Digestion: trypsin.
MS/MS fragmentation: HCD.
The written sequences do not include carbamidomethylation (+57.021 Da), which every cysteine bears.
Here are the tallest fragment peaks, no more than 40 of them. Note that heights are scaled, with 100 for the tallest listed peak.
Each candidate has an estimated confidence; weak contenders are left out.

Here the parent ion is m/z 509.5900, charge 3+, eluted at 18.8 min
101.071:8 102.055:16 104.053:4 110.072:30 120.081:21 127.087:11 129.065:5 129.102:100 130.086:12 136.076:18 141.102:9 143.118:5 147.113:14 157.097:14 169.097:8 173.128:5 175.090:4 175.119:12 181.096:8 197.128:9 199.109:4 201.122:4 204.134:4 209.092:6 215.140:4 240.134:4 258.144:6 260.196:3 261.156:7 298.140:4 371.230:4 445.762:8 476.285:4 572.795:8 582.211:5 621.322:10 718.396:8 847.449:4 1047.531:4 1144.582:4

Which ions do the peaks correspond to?
102.055 = imm E; 129.102 = a2+; 130.086 = y1-NH3+; 141.102 = int. PA-CO; 147.113 = y1+; 157.097 = b2+; 169.097 = int. PA; 173.128 = int. LS-CO; 201.122 = int. LS; 204.134 = y2+; 258.144 = a3+; 261.156 = y3+; 298.140 = int. PAE; 476.285 = y5+; 572.795 = y11++; 621.322 = y12++; 847.449 = y8+; 1047.531 = y10+; 1144.582 = y11+

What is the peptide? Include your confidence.
GVEPPAEEELSKGGK
Certainty: 0.90

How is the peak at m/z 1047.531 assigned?
m/z 1047.531, ion y10+, the last 10 residues (AEEELSKGGK), charge 1+.

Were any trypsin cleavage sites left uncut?
It contains 1, located after K12.